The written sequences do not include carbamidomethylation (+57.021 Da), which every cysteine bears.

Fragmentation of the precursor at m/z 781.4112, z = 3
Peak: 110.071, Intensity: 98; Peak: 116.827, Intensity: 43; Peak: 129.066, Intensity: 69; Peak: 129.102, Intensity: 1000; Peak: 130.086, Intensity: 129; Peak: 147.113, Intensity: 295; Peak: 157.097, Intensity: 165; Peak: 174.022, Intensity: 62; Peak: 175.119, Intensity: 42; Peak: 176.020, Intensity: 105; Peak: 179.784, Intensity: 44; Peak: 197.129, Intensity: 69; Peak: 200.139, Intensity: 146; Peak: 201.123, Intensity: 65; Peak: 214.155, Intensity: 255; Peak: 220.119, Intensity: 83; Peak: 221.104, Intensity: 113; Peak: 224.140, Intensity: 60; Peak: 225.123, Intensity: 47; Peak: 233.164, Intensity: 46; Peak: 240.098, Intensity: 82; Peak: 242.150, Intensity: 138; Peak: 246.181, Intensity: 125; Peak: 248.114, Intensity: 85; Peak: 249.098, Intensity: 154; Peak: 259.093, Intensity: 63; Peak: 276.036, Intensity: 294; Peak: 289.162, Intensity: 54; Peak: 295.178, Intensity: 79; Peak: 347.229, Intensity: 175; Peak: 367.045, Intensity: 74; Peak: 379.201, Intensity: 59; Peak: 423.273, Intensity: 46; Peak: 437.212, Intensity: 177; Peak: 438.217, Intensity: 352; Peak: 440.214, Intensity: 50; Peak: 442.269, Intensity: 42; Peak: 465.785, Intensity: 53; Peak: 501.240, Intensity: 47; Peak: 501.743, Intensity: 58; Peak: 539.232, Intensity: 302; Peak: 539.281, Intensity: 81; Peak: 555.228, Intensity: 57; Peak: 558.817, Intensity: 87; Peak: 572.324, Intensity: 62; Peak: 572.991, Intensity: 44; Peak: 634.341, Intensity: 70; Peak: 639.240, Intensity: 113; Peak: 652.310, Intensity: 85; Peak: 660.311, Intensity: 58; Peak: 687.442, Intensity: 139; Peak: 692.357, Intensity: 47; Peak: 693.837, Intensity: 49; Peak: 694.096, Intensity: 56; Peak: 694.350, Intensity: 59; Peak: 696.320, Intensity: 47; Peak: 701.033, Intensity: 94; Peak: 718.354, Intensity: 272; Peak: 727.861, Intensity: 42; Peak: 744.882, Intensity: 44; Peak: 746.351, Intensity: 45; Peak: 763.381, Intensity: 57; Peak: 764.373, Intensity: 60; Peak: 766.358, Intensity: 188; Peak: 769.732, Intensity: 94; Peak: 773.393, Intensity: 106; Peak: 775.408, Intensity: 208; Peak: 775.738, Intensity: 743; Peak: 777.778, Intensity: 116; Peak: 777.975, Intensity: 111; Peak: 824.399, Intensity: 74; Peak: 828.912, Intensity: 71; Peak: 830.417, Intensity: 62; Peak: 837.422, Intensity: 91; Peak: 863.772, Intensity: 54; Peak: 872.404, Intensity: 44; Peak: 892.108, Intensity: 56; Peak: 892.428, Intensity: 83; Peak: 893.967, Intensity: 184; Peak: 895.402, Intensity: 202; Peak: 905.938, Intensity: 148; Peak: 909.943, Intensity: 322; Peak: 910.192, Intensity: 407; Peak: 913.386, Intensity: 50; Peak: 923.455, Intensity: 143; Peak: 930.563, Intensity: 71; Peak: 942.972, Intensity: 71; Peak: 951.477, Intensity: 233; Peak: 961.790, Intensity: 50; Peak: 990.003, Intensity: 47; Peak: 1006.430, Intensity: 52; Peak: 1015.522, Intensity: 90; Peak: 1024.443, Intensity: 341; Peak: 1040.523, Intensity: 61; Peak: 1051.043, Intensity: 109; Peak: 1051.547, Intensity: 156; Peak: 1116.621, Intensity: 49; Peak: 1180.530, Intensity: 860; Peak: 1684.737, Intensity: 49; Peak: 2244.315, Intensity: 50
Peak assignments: y1 at 147.113; y2 at 246.181; y3 at 347.229; y7 at 687.442; y9 at 930.563; y9++ at 465.785; y11 at 1116.621; y11++ at 558.817; y14++ at 744.882; y15++ at 773.393; y16++ at 837.422; y17++ at 893.967; y18++ at 951.477; y19++ at 1015.522; y20++ at 1051.043; y20+++ at 701.033; b2 at 242.150; b17++ at 892.428; y1-H2O at 129.102; y1-NH3 at 130.086; y16-NH3++ at 828.912; y18-NH3++ at 942.972; b2-H2O at 224.140; b2-NH3 at 225.123; b3-H2O at 295.178; b4-H2O at 423.273; b5-NH3 at 539.281; b20-NH3++ at 1040.523; a2 at 214.155; precursor-H2O+++ at 775.408; precursor-NH3+++ at 775.738; y20++ isotope at 1051.547
Interpretation: QIAKN[Deamidated]LQGENEGEDKGAIVTVK (prob. 0.99)
Modified residues: deamidation on N5
Calculated mass: 2341.2125 Da
Precursor error: -0.3 ppm
Intensity explained: 40%
Bonds covered: 14 of 21
From protein: Glycinin G1 (GY1, P04776)
Residues: 238-259
Protein's organism: Glycine max
Observed mass: 2341.212 Da

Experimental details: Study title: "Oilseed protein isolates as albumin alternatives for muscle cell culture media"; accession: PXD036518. Sample conditions: organism: Glycine max; material: soybean protein isolate; extract: alkaline extraction, acid precipitation, soluble at pH 7.2, ultrafiltration 3 kDa. Peptides were produced with trypsin as the protease. Instrument = Orbitrap Exploris 480; fragmentation = HCD.